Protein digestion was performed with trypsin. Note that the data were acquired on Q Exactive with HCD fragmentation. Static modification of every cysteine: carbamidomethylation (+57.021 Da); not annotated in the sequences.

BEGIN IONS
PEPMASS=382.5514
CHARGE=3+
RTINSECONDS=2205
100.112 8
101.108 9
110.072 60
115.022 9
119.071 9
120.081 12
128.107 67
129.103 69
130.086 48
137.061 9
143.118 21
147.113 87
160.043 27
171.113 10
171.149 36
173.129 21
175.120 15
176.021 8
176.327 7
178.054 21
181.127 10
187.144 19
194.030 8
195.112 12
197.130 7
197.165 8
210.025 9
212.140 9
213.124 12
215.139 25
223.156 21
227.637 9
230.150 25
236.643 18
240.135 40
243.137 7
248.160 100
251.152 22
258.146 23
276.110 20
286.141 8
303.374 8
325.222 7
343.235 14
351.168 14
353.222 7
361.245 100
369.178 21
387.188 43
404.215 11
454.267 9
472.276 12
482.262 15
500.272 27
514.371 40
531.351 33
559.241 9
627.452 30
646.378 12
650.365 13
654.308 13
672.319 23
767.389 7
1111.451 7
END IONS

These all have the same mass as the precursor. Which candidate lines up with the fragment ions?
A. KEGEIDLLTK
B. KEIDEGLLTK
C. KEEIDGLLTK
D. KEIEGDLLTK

C.

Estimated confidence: fairly confident
Runners-up: EKEIDGLLTK (doubtful)
Fragment ions for the leading candidate: {"a1": 101.108, "y1-H2O": 129.103, "y1-NH3": 130.086, "internal-GL-CO": 143.118, "y1": 147.113, "internal-GL": 171.113, "y3(2+)": 181.127, "internal-LT-CO": 187.144, "internal-LT-H2O": 197.130, "internal-LT": 215.139, "a2": 230.150, "b2-H2O": 240.135, "y2": 248.160, "b2": 258.146, "internal-IDG": 286.141, "y3-H2O": 343.235, "y3": 361.245, "b3-H2O": 369.178, "b3": 387.188, "a4": 472.276, "b4-H2O": 482.262, "b4": 500.272, "y5": 531.351, "y6": 646.378, "b6-H2O": 654.308, "b6": 672.319, "b7-H2O": 767.389}